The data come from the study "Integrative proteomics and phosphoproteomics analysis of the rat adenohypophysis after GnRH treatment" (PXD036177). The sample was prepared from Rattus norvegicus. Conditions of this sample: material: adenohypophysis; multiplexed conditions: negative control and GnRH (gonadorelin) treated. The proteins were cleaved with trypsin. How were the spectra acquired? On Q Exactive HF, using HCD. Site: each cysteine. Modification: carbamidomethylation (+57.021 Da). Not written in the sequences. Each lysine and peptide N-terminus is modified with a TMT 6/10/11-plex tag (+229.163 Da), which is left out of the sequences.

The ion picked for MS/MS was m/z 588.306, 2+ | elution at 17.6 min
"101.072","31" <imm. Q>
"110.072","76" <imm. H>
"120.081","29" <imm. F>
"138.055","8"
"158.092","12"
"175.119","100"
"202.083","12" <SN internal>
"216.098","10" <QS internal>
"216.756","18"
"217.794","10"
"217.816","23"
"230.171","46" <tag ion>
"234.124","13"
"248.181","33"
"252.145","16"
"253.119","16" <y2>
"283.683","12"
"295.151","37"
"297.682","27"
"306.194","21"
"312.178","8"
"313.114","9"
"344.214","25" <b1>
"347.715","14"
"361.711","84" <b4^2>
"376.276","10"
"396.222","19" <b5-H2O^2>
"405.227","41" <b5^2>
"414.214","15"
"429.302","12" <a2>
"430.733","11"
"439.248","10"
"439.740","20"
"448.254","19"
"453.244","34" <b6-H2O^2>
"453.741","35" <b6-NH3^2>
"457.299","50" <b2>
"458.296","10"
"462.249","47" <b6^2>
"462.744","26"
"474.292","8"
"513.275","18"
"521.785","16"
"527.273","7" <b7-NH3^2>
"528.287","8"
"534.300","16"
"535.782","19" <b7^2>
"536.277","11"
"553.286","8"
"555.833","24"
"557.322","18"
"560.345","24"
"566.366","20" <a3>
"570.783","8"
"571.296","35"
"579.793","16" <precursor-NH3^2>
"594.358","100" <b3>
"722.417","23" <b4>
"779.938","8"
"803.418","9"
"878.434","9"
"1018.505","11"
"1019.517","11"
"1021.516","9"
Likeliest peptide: NLHQSNFS
Estimated probability: 99%
Alternative assignments: -
Modified residues: only the fixed ones
Monoisotopic mass: 1174.5934 Da
Intensity explained: 51%
Source protein: Dihydropyrimidinase-related protein 1 (Crmp1, Q62950)
Residues: 533-540
Observed mass: 1174.597 Da
Peptide ends: one end was not made by the enzyme
Residues the ladder does not order: none